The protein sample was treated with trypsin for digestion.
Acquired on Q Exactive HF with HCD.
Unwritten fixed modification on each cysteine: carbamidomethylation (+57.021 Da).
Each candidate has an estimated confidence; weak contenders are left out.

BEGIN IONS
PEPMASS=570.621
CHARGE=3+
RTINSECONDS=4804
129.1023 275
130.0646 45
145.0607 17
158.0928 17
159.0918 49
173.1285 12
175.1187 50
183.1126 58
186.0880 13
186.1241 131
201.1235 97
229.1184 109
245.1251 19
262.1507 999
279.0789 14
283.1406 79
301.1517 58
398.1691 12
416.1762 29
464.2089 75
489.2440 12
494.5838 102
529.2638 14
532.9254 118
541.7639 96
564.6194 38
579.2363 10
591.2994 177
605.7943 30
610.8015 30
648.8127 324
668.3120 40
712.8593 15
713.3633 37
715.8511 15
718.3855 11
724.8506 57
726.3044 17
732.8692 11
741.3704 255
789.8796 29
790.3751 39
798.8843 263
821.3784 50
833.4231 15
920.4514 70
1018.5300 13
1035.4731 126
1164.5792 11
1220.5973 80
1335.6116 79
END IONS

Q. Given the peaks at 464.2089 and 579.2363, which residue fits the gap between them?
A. Spacing 115.0274 -> aspartate (D), residue mass 115.0269.

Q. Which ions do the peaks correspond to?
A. 175.1187 = y1, 262.1507 = y2, 464.2089 = y4, 579.2363 = y5, 726.3044 = y6, 541.7639 = y9++, 591.2994 = y10++, 648.8127 = y11++, 712.8593 = y12++, 741.3704 = y13++, 494.5838 = y13+++, 798.8843 = y14++, 532.9254 = y14+++, 229.1184 = b2, 529.2638 = b5, 724.8506 = b13++, 158.0928 = y1-NH3, 245.1251 = y2-NH3, 489.2440 = y8-H2O++, 789.8796 = y14-H2O++, 790.3751 = y14-NH3++, 715.8511 = b13-H2O++, 201.1235 = a2, 564.6194 = precursor-H2O+++, 186.1241 = internal GK, 301.1517 = internal DGK, 416.1762 = internal DGKD

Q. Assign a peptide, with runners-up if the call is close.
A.
#1 IDGKDVSIRFDSDSR: 99%